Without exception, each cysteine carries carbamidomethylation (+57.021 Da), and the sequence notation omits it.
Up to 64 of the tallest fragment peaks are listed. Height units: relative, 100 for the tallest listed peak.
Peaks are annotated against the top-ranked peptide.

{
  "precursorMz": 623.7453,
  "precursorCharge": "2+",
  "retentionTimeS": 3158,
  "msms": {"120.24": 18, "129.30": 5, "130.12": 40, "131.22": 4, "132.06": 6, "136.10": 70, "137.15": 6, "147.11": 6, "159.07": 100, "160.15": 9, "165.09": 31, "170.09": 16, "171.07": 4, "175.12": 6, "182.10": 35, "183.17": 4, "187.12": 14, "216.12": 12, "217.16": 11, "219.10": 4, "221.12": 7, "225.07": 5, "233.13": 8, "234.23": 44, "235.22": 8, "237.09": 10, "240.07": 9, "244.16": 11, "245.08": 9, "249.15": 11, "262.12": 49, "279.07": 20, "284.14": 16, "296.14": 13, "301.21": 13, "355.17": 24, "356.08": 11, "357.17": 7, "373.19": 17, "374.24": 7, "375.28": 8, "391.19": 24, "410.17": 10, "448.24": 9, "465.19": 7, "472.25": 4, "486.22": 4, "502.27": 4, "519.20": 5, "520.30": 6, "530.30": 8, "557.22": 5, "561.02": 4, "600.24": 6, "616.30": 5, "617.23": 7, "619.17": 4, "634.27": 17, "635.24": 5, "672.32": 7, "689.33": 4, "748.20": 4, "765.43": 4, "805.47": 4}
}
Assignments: 182.10 = y_1 +Y, 296.14 = y_2 +N, 262.12 = b_2 +NF, 391.19 = b_3 +E, 519.20 = b_4 +Q, 634.27 = b_5 +D, 765.43 = b_6 +M, 165.09 = y_1-NH3, 279.07 = y_2-NH3, 465.19 = y_3-NH3, 244.16 = b_2-H2O, 373.19 = b_3-H2O, 502.27 = b_4-NH3, 616.30 = b_5-H2O, 617.23 = b_5-NH3, 748.20 = b_6-NH3, 234.23 = a_2, 120.24 = imm. F, 136.10 = imm. Y, 159.07 = imm. W, 635.24 = b_5 13C
Match: NFEQDMWNY (prob. 99%)
Modified residues: none; Calculated monoisotopic mass: 1245.4761 Da; Intensity explained: 57%; Bonds covered: 7 of 8; Source protein: Gliding motility protein GldO (BB050_00766, A0A1G5KDD9); Protein positions: 321-329; Stretches of unproven order: N1-F2

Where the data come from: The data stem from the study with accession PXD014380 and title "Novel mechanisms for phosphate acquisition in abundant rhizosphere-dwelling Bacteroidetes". Sample: Flavobacterium sp. 316. Recorded for this sample: strain: DSM2064 (UW101); treatment: phosphate replete; dose: 1.4 mM KH2PO4; medium: Minimal A medium with glucose. Digested with trypsin. The spectra were recorded on Orbitrap Fusion ETD. Fragment m/z values are accurate only to about 0.5.